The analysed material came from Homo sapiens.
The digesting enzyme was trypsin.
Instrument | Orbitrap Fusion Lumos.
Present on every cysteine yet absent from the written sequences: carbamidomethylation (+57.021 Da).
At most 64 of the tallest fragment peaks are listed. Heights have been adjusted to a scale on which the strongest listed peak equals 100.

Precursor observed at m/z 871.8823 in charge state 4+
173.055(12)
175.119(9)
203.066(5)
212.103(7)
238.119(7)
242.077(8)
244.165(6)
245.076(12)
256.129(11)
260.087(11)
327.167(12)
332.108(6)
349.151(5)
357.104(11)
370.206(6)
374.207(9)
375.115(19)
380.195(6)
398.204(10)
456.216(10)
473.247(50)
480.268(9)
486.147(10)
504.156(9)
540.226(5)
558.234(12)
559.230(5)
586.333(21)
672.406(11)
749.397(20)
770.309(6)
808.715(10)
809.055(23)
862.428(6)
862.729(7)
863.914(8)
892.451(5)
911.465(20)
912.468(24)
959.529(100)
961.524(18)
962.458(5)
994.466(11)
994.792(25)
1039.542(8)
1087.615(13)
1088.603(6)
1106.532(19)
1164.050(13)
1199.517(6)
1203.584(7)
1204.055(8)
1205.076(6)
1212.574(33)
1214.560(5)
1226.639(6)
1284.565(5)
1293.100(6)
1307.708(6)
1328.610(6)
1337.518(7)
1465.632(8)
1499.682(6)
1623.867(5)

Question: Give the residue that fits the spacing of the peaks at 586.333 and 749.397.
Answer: The step is 163.064; tyrosine (Y) has residue mass 163.063 and matches it.

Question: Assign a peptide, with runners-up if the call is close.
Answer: DGSDEPGTAACPN[Deamidated]GSFHCTNTGYKPLYIPSNR
Est. probability: 0.98

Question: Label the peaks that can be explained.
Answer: 173.06 b2+, 175.12 y1+, 203.07 internal-SD, 238.12 internal-PGT-H2O, 242.08 b3-H2O+, 245.08 internal-DE, 256.13 internal-PGT, 260.09 b3+, 327.17 internal-PGTA, 332.11 internal-SDE, 357.10 b4-H2O+, 374.21 internal-PLY, 375.12 b4+, 398.20 internal-PGTAA, 456.22 y4-NH3+, 473.25 y4+, 480.27 y8++, 486.15 b5-H2O+, 504.16 b5+, 558.23 internal-PGTAAC, 586.33 y5+, 749.40 y6+, 808.72 y21+++, 809.06 y21+++ M+1, 892.45 y15++, 959.53 y8+, 994.47 y27+++, 994.79 y27+++ M+1, 1087.62 y9+, 1106.53 y19++, 1164.05 y20++, 1204.06 y21-NH3++, 1212.57 y21++, 1307.71 y11+

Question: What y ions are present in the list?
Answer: y1, y4, y5, y6, y8, y9, y11, y15, y19, y20, y21 and y27.

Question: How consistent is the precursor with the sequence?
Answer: By calculation the m/z is 871.8847, which means an error of -2.7 ppm.

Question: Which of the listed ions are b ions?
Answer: b2, b3, b4 and b5.